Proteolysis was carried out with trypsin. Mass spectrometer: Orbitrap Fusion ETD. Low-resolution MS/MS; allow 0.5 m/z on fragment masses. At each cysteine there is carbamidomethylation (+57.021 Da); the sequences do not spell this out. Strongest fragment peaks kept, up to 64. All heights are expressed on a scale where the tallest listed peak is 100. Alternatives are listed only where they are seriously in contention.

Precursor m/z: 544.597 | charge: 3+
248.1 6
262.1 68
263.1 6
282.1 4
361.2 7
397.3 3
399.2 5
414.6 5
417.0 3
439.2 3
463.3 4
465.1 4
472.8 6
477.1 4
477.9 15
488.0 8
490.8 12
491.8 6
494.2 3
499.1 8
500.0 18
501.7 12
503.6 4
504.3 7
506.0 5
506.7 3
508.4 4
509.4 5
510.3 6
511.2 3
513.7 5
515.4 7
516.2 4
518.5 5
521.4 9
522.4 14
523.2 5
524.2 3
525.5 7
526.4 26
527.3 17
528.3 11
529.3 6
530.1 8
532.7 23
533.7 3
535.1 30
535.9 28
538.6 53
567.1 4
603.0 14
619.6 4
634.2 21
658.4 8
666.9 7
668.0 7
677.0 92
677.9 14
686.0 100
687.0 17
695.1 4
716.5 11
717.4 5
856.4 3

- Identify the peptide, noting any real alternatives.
  EAVQKFTGHGAEDSR
Confidence: near certain

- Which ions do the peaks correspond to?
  {"y2": 262.1, "y6": 634.2, "y11^2": 603.0, "y12^2": 666.9, "y13^2": 716.5, "y14^3": 501.7, "b9^2": 500.0, "b13^2": 686.0, "b9-H2O^2": 490.8, "b13-H2O^2": 677.0}